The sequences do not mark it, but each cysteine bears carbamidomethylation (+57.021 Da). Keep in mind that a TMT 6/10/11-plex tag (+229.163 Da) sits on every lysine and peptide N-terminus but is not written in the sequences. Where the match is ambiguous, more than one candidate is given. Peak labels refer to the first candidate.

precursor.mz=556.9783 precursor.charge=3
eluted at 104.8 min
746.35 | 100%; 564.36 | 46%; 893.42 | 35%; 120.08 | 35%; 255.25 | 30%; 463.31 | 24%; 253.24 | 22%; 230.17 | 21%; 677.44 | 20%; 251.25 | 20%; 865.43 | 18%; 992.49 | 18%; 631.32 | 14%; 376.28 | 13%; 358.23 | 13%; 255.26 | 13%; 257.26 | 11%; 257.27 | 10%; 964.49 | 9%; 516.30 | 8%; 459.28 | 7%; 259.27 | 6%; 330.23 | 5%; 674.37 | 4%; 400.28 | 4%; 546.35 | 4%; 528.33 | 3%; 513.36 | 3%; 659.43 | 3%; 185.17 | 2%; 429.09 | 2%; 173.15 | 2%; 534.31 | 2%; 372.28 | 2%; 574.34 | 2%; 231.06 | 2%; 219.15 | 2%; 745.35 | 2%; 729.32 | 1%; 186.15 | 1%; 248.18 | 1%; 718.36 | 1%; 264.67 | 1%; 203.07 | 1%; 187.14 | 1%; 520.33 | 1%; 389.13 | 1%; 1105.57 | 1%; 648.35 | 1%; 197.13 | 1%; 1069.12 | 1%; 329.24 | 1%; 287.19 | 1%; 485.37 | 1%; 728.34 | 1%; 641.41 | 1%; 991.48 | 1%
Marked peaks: 376.28 y1 | 463.31 y2 | 564.36 y3 | 677.44 y4 | 358.23 b1 | 459.28 b2 | 516.30 b3 | 631.32 b4 | 746.35 b5 | 893.42 b6 | 992.49 b7 | 1105.57 b8 | 546.35 y3-H2O | 659.43 y4-H2O | 728.34 b5-H2O | 729.32 b5-NH3 | 330.23 a1 | 718.36 a5 | 865.43 a6 | 964.49 a7 | 203.07 N(+0.98)D-CO internal | 231.06 N(+0.98)D internal | 389.13 TGN(+0.98)D internal | 120.08 Imm-F | 230.17 tag ion
Leading candidate: QTGN(+0.98)DFVITSK (confident)
Modified residues: deamidation on N4; Elemental formula: C68[13C]8H123N15[15N]2O24; Calculated monoisotopic mass: 1667.9136 Da; Cleavages seen: 10 of 10; Protein match: Fatty acid-binding protein, liver-type (A0A3Q2GN34); Position in protein: 43-53; Species: Cyprinodon variegatus; Neutral mass: 1667.913 Da; Order not fixed by the main ion series: none

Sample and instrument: Sample from Cyprinodon variegatus. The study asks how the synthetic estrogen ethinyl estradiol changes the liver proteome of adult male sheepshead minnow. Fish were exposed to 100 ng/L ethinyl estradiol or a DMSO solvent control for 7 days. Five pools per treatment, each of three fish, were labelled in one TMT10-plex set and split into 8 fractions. Recorded for this sample: run type: fraction series; material: liver; sex: male; TMT mix: 5 ethinyl estradiol 100 ng/L pools and 5 solvent control (DMSO) pools; time: 7 days exposure. Proteins were cut into peptides with trypsin. MS/MS acquired on LTQ Orbitrap Elite.